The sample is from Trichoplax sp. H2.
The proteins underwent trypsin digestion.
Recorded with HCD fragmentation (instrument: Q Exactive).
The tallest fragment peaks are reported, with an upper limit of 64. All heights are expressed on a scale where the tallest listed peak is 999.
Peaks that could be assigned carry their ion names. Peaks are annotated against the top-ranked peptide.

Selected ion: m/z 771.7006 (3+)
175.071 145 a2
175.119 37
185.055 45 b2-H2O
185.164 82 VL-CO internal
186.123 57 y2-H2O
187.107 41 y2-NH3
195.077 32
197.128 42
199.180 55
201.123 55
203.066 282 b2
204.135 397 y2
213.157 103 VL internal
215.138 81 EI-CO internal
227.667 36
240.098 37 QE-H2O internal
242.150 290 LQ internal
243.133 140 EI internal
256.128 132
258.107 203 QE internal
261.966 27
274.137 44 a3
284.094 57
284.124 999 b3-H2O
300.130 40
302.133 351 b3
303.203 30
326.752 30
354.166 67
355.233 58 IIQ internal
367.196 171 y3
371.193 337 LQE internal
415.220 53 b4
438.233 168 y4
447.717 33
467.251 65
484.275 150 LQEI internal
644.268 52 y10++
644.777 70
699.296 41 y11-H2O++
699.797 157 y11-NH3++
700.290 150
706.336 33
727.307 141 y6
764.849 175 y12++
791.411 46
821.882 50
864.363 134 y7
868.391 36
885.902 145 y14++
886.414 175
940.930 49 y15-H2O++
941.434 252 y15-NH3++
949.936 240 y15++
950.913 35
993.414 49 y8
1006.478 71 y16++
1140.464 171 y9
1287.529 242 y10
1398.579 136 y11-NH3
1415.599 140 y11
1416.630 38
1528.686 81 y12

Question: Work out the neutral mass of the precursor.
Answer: M = (m/z − 1.00728) × 3 = 2312.080 Da.

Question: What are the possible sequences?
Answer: DSVLQEIIQFFEHC[+57.0215]EAYGK
Estimated confidence: very high, 99%

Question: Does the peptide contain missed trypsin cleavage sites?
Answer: Missed sites: 0.